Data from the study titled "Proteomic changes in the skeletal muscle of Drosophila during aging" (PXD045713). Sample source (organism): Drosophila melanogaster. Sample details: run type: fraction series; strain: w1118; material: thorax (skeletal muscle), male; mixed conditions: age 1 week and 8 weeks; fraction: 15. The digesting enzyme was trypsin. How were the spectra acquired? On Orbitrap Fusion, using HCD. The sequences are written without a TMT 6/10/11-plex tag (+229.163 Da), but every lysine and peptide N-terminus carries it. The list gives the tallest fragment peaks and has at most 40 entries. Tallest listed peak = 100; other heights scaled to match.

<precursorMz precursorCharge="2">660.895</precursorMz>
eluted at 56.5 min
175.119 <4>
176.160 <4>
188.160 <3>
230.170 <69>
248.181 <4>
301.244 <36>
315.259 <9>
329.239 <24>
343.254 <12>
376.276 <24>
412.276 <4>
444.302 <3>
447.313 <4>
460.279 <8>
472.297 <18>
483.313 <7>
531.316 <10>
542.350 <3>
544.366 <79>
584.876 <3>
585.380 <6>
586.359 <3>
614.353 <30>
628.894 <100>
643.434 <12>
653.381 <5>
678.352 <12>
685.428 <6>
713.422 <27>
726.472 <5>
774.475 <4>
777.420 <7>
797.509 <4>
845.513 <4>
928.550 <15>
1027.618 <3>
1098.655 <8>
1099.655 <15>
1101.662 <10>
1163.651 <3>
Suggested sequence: VMAM[+15.9949]VPAK (0.75); or VM[+15.9949]AMVPAK (0.25)
Neutral mass: 1319.775 Da
Marked peaks, taking the likeliest candidate:
376.276,y1+
447.313,y2+
544.366,y3+
643.434,y4+
329.239,b1+
460.279,b2+
531.316,b3+
678.352,b4+
777.420,b5+
726.472,y5-CH4SO+
797.509,y6-CH4SO+
928.550,y7-CH4SO+
614.353,b4-CH4SO+
713.422,b5-CH4SO+
301.244,a1+
628.894,prec-CH4SO++
230.170,whole tag